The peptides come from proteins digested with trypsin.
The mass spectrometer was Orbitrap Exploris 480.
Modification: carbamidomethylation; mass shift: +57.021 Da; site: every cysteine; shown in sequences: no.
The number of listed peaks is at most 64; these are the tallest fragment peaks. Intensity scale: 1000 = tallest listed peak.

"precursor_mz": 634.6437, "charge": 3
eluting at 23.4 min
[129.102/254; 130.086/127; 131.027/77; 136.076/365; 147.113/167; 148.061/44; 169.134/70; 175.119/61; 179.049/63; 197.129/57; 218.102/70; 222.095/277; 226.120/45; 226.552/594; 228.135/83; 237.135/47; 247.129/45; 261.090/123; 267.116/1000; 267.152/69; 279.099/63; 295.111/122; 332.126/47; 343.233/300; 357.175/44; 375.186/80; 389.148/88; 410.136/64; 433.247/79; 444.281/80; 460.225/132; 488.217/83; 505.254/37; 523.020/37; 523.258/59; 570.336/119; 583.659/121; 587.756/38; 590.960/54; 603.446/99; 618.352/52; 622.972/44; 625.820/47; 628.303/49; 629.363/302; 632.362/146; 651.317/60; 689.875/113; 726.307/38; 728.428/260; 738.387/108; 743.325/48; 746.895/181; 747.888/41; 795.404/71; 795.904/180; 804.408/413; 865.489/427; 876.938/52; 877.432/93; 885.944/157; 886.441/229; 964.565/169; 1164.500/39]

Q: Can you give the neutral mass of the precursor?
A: In daltons, 1900.909, from (m/z − 1.00728) × 3.

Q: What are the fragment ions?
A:
y1 +K 147.113
y3 +PV 343.233
y4 +T 444.281
y6 +GQ 629.363
y7 +V 728.428
y8 +H 865.489
y8++ 433.247
y9 +V 964.565
y12++ +GNK 632.362
y13++ +D 689.875
y14++ +N 746.895
y15++ +D 804.408
y16++ +Y 885.944
y16+++ 590.960
b2 +MY 295.111
b3 +D 410.136
b10++ 587.756
y1-H2O 129.102
y1-NH3 130.086
y14-NH3++ 738.387
y15-H2O++ 795.404
y15-NH3++ 795.904
y16-H2O++ 876.938
y16-NH3++ 877.432
a2 267.116
int PV-CO 169.134
int PV 197.129
int VH 237.135
int YD 279.099
Imm-Y 136.076
y16++ iso1 886.441

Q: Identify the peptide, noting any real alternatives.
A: MYDNDGNKVHVGQTPVK
Conf.: secure, 99%